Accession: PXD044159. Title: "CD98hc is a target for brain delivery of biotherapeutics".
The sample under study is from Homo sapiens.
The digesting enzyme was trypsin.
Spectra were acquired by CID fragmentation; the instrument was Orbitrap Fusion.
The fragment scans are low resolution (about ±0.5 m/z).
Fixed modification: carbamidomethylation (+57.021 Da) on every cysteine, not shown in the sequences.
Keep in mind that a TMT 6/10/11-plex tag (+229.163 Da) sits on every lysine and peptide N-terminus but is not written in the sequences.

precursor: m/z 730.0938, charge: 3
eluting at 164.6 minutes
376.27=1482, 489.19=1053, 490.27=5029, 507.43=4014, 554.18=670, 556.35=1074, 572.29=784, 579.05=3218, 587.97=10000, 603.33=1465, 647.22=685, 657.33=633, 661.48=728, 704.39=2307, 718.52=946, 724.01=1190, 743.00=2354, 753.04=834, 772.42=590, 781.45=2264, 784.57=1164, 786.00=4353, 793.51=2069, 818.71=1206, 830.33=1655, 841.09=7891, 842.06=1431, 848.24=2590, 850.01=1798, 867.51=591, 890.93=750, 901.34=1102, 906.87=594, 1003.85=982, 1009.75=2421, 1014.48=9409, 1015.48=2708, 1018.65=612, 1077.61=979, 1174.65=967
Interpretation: ISNIEDLPPLYTLNK - 99%
Modifications: only the fixed ones; Molecular formula: C95[13C]8H168N20[15N]2O29; Theoretical neutral mass: 2187.2557 Da; Mass error: +1.8 ppm; Backbone bonds with an ion: 9 of 14; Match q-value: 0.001; Organism: Homo sapiens; Measured neutral mass: 2187.260 Da; Order taken from the database: I1-I4, E5-D6, P9-L10
Fragment annotation: 587.97 y8++, 1014.48 b7, 841.09 b13-H2O++, 490.27 y2, 507.43 b7++, 1015.48 b7 M+1, 743.00 b11++, 704.39 y4, 793.51 b12++, 850.01 b13++, 376.27 y1, 603.33 y3, 724.01 prec-H2O+++, 784.57 b12-H2O++, 901.34 b6, 556.35 b8++, 1077.61 y7, 1174.65 y8, 661.48 b10++, 657.33 b4, 906.87 b14++, 867.51 y5